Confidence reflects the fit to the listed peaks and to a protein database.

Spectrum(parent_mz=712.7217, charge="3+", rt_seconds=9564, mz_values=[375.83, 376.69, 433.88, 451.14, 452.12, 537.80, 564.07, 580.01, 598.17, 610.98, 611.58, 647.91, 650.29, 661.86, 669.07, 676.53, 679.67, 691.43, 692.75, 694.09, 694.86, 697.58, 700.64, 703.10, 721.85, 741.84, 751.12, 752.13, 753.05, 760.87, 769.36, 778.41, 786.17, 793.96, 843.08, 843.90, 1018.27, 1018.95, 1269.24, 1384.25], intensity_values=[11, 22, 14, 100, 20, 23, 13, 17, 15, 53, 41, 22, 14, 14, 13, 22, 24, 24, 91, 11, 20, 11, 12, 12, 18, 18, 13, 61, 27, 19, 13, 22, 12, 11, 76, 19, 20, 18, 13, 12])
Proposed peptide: [+304.2071]-AEVEIEVM[+15.9949]YPGFK[+304.2071], very likely
Chemical formula: C86[13C]14H156N16[15N]4O28S
Calculated monoisotopic mass: 2135.1470 Da
Mass error: -1.7 ppm
Matched intensity: 53%
Cleavages seen: 6 of 12
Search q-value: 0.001
Residues whose order the peaks leave open: A1-V7
What each peak is: 376.69 y4²⁺; 451.14 y1; 452.12 y1+i; 537.80 b7²⁺; 598.17 y2; 610.98 b8²⁺; 692.75 b9²⁺; 741.84 b10²⁺; 752.13 y4; 753.05 y4+i; 760.87 b11-H2O²⁺; 843.08 b12²⁺

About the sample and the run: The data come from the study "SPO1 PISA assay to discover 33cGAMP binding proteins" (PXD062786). The sample was taken from Bacillus phage SPO1. Infected lysate plus ligand (200 µM) heated 48–58 °C; soluble fraction reduced, alkylated, precipitated, trypsin/LysC digested, TMTpro 16-plex labelled, pooled, high-pH fractionated (6); Orbitrap Eclipse with FAIMS, 180-min nanoLC, SPS-MS3 quantification. Conditions of this sample: material: phage-infected cell lysate; extract: soluble protein after heat treatment (PISA); multiplexed conditions: buffer control, 3′3′-cGAMP 200 µM, 3′3′-cGG 200 µM; heat gradient 48–58 °C. The protein sample was treated with trypsin for digestion. The peptide ions were fragmented by CID; the mass spectrometer was Orbitrap Eclipse. Fragment masses are of low resolution, good to about 0.5 m/z.